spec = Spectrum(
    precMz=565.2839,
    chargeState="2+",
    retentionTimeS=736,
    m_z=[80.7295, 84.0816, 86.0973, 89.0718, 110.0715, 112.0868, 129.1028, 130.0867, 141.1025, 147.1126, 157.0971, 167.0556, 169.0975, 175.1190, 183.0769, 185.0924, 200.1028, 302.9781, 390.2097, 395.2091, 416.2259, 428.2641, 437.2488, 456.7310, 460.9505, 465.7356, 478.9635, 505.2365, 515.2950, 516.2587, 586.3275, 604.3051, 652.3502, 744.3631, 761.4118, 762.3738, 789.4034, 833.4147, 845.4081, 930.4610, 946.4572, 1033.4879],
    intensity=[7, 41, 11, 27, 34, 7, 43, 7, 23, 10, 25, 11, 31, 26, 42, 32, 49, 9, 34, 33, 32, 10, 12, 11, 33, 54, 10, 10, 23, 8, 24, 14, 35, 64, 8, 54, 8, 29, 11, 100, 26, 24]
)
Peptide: AQPAGTVDAGSR (99%)
Modifications: none
Elemental formula: C45H76N16O18
Backbone bonds with an ion: 7 of 11
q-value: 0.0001
Protein: Uncharacterized protein (FRAAL1141, Q0RRL3)
Protein positions: 43-54
Measured neutral mass: 1128.553 Da
Residues the ladder does not order: A1-Q2, G5-T6, A9-S11
Matched peaks:
112.0868: imm R-NH3
141.1025: internal PA-CO
169.0975: internal PA
175.1190: y1
183.0769: b2-NH3
200.1028: b2
390.2097: y4
456.7310: y10-H2O++
465.7356: y10++
505.2365: y5
604.3051: y6
744.3631: y8-H2O
762.3738: y8
833.4147: y9
930.4610: y10

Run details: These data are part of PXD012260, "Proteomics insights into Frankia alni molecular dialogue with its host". The origin of the sample is Frankia alni ACN14a. Recorded for this sample: strain: ACN14a. Proteins were digested with trypsin. The mass spectrometer was Q Exactive.